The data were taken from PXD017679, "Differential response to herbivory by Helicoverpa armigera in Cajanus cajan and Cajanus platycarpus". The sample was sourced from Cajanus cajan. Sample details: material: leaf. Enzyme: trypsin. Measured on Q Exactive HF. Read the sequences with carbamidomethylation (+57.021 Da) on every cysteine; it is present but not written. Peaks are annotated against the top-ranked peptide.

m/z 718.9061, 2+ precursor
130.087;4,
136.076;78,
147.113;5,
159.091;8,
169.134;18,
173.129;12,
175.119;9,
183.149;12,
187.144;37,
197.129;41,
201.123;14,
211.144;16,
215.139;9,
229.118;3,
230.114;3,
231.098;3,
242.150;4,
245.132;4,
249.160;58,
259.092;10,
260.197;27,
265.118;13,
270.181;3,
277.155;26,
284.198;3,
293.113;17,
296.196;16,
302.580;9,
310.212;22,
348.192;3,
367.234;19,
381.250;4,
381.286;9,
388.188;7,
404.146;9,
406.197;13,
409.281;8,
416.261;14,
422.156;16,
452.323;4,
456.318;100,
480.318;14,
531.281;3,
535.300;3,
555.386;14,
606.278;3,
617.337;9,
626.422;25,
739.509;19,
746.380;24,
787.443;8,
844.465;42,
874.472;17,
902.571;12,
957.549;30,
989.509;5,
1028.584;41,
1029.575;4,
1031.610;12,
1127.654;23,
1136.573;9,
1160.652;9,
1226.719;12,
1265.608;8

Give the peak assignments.
y1-NH3 at 130.087 | imm Y at 136.076 | y1 at 147.113 | a2 at 249.160 | y2 at 260.197 | b2 at 277.155 | int(LAV) at 284.198 | int(VPV) at 296.196 | int(PVI) at 310.212 | int(YLA) at 348.192 | int(AVPV) at 367.234 | int(LAVP) at 381.250 | b3-H2O at 388.188 | int(YEE-H2O) at 404.146 | b3 at 406.197 | int(VPVI) at 409.281 | int(YEE) at 422.156 | y4 at 456.318 | y5 at 555.386 | y6 at 626.422 | y7 at 739.509 | y8 at 902.571 | y9 at 1031.610 | y10 at 1160.652

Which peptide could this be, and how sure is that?
IYEEYLAVPVIK
Confidence: 99%
Lower-ranked matches: none in contention